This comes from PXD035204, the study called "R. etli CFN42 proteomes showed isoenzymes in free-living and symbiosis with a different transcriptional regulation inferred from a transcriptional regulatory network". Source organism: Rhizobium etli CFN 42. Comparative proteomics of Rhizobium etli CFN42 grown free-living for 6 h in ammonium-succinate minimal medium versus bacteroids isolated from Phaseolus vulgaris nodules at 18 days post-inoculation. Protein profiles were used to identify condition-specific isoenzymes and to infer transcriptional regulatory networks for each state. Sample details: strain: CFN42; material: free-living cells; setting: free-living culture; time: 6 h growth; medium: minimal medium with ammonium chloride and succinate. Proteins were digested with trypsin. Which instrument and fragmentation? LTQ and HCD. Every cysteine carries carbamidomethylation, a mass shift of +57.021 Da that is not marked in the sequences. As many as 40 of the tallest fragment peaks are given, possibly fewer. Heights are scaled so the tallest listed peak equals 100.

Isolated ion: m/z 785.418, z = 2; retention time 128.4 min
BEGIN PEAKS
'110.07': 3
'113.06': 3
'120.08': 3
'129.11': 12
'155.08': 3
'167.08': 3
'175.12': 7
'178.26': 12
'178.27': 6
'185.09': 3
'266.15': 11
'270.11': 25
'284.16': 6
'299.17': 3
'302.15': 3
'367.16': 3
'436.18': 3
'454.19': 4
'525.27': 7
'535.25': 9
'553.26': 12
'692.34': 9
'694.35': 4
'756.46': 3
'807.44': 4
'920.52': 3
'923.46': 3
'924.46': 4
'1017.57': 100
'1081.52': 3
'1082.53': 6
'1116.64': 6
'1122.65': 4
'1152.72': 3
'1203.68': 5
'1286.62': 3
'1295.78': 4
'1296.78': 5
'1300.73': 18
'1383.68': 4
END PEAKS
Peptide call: PGDPSVPIIYQVER
Conf.: 99%
Modified residues: none; Bonds covered: 9 of 13; From protein: Acyl-CoA thioesterase 2 (tesB, Q2K366); Measured neutral mass: 1568.821 Da
Annotated peaks:
- y8, 1017.57
- b3, 270.11
- y11, 1300.73
- b6, 553.26
- internal PSV-H2O, 266.15
- b6-H2O, 535.25
- y1, 175.12
- a6, 525.27
- internal PSV, 284.16
- y9, 1116.64
- y10, 1203.68
- y5, 694.35
- b5, 454.19
- y6, 807.44
- internal PS, 185.09
- b4, 367.16
- b2, 155.08
- b5-H2O, 436.18
- y7, 920.52
- internal PS-H2O, 167.08